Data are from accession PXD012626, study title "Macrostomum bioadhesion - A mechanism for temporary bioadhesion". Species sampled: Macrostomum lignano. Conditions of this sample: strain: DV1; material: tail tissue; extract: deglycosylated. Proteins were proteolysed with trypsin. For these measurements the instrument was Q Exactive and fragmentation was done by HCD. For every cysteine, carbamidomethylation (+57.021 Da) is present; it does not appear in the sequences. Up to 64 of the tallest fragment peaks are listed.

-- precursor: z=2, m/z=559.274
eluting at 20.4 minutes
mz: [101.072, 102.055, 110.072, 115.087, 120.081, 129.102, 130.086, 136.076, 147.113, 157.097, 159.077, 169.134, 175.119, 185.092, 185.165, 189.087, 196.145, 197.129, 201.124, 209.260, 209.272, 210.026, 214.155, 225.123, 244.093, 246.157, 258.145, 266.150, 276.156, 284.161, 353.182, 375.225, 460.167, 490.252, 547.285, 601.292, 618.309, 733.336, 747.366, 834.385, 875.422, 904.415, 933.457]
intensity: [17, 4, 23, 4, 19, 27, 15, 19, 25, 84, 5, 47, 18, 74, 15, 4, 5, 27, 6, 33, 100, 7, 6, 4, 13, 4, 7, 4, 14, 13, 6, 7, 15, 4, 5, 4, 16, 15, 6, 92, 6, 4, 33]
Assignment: SPVTDQDVEK
Match confidence: very strong, 99%
Also possible: none found
Modified residues: none; Order taken from the database: S1-P2
Fragment ions:
y1 147.11
y2 276.16
y3 375.23
y4 490.25
y5 618.31
y6 733.34
y7 834.39
y8 933.46
b2 185.09
b3 284.16
y1-H2O 129.10
y1-NH3 130.09
y2-H2O 258.15
b3-H2O 266.15
a2 157.10
int. PV-CO 169.13
int. PV 197.13
int. VT 201.12
int. DQ 244.09
int. TDQD 460.17
Q immonium 101.07
E immonium 102.06